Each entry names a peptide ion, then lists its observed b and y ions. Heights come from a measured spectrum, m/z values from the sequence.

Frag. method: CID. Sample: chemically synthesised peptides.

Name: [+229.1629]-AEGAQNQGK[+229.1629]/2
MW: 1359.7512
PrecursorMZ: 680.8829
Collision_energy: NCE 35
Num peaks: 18
301.207 260 b1
376.276 140 y1
402.232 170 y5++
430.250 679 b2
433.297 470 y2
487.271 190 b3
530.783 120 y8++
558.308 290 b4
561.356 280 y3
675.399 220 y4
686.367 90 b5
800.410 230 b6
803.457 280 y5
874.494 210 y6
928.469 310 b7
931.516 999 y7
985.490 150 b8
1060.558 450 y8

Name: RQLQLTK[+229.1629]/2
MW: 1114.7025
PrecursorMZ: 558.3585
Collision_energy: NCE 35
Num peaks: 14
285.167 50 b2
370.724 75 b6++
376.276 599 y1
398.251 75 b3
416.279 75 y5++
477.323 325 y2
480.308 175 y6++
526.310 999 b4
590.407 325 y3
639.394 100 b5
718.466 200 y4
740.441 175 b6
831.550 250 y5
959.609 874 y6

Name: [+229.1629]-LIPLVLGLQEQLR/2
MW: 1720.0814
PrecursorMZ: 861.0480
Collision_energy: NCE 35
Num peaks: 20
343.254 260 b1
416.262 20 y3
456.338 390 b2
666.475 50 b4
673.363 20 y5
689.924 20 y12++
765.544 90 b5
786.447 10 y6
843.468 100 y7
878.628 50 b6
935.649 20 b7
956.552 100 y8
1048.733 30 b8
1055.621 50 y9
1168.705 20 y10
1176.792 10 b9
1265.758 999 y11
1305.834 30 b10
1378.842 120 y12
1546.977 20 b12

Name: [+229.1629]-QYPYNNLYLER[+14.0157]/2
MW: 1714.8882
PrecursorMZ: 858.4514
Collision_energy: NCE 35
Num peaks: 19
318.177 10 y2
358.229 380 b1
431.261 10 y3
521.292 350 b2
594.325 30 y4
679.841 30 y10++
707.409 50 y5
781.408 70 b4
821.452 100 y6
895.451 70 b5
935.495 60 y7
1009.494 120 b6
1098.558 50 y8
1122.578 150 b7
1195.611 999 y9
1285.641 110 b8
1358.674 390 y10
1398.725 60 b9
1527.768 170 b10

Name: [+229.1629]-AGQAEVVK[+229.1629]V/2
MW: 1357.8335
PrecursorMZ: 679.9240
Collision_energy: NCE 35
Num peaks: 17
301.207 90 b1
358.229 80 b2
475.344 250 y2
486.287 210 b3
501.313 20 y7++
529.824 60 y8++
557.324 180 b4
574.413 190 y3
621.385 999 b8++
673.481 170 y4
686.367 150 b5
785.435 210 b6
802.524 130 y5
873.561 170 y6
884.504 210 b7
1001.619 40 y7
1058.641 170 y8

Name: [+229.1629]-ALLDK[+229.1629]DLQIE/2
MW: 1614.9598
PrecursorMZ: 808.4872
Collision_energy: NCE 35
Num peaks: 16
301.207 40 b1
414.291 50 b2
500.334 30 b5++
527.375 40 b3
557.847 689 b6++
614.389 90 b7++
642.402 290 b4
678.419 999 b8++
734.961 579 b9++
974.572 230 y6
1089.599 60 y7
1114.687 40 b6
1202.683 50 y8
1227.771 30 b7
1315.767 40 y9
1355.830 10 b8

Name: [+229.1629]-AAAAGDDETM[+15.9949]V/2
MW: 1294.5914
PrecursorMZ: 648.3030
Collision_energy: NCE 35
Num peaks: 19
265.122 285 y2
301.207 48 b1
366.169 333 y3
372.244 143 b2
443.282 285 b3
495.212 48 y4
514.319 285 b4
571.340 476 b5
610.239 143 y5
686.367 190 b6
725.266 48 y6
782.287 143 y7
801.394 190 b7
853.324 238 y8
924.362 95 y9
930.437 999 b8
995.399 190 y10
1031.484 951 b9
1178.520 95 b10

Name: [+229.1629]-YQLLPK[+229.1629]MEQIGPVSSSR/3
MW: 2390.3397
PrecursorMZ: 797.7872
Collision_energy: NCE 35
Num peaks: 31
349.183 24 y3
393.234 214 b1
436.215 48 y4
521.292 262 b2
530.275 48 y10++
595.795 24 y11++
601.389 238 b6++
632.336 143 y6
634.376 357 b3
666.909 190 b7++
689.358 404 y7
731.431 642 b8++
747.460 690 b4
774.424 143 y12++
802.442 71 y8
822.951 999 y13++
844.513 48 b5
852.002 547 b10++
879.493 262 y14++
880.513 452 b11++
929.039 48 b12++
930.500 238 y9
936.035 214 y15++
978.573 238 b13++
1000.064 190 y16++
1022.089 95 b14++
1059.543 95 y10
1065.605 48 b15++
1109.121 238 b16++
1190.583 71 y11
1644.894 71 y13

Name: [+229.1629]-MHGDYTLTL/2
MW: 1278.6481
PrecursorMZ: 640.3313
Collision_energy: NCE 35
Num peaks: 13
233.150 75 y2
346.234 15 y3
417.194 60 b5++
460.230 15 y8++
467.718 418 b6++
498.270 45 b2
524.260 537 b7++
574.784 999 b8++
610.345 30 y5
670.318 45 b4
833.381 89 b5
934.429 104 b6
1047.513 224 b7

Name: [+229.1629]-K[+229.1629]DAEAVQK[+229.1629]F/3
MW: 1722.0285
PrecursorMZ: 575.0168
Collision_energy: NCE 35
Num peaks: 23
294.218 50 b1++
351.731 999 b2++
387.250 130 b3++
451.771 749 b4++
475.779 10 y6++
487.290 889 b5++
511.298 170 y7++
523.344 310 y2
536.824 280 b6++
587.428 30 b1
600.853 210 b7++
651.403 320 y3
702.455 120 b2
750.471 170 y4
773.492 30 b3
821.508 200 y5
902.535 50 b4
950.551 60 y6
973.572 60 b5
1021.588 260 y7
1072.640 60 b6
1136.615 20 y8
1200.699 30 b7

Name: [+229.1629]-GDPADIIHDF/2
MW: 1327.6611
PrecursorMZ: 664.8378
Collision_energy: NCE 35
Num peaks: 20
281.113 20 y2
402.219 370 b2
415.706 20 y7++
418.172 360 y3
464.232 20 y8++
499.271 30 b3
521.746 20 y9++
524.785 480 b8++
531.256 100 y4
570.308 70 b4
582.298 999 b9++
644.340 539 y5
685.335 440 b5
759.367 30 y6
798.419 350 b6
830.404 20 y7
911.504 899 b7
927.457 250 y8
1048.562 20 b8
1163.589 10 b9

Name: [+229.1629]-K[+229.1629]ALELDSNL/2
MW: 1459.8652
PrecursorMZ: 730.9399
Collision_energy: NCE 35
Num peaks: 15
333.177 10 y3
450.800 160 b4++
507.342 90 b5++
561.288 20 y5
564.855 999 b6++
587.428 50 b1
608.371 160 b7++
658.465 20 b2
665.393 729 b8++
690.330 10 y6
771.549 40 b3
900.592 60 b4
1013.676 30 b5
1128.703 30 b6
1215.735 20 b7

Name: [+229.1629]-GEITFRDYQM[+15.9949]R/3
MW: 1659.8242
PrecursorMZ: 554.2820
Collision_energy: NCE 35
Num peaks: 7
416.234 666 b2
467.271 333 b6++
524.785 999 b7++
613.276 333 y4
623.306 666 y9++
670.346 999 b9++
743.864 333 b10++

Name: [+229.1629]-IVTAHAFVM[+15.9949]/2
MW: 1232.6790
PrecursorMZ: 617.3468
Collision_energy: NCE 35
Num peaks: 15
265.122 80 y2
343.254 20 b1
376.237 190 b5++
412.190 689 y3
442.323 20 b2
483.227 60 y4
485.290 999 b7++
534.824 999 b8++
543.370 50 b3
751.466 170 b5
792.371 10 y7
822.503 210 b6
891.439 20 y8
969.572 160 b7
1068.640 30 b8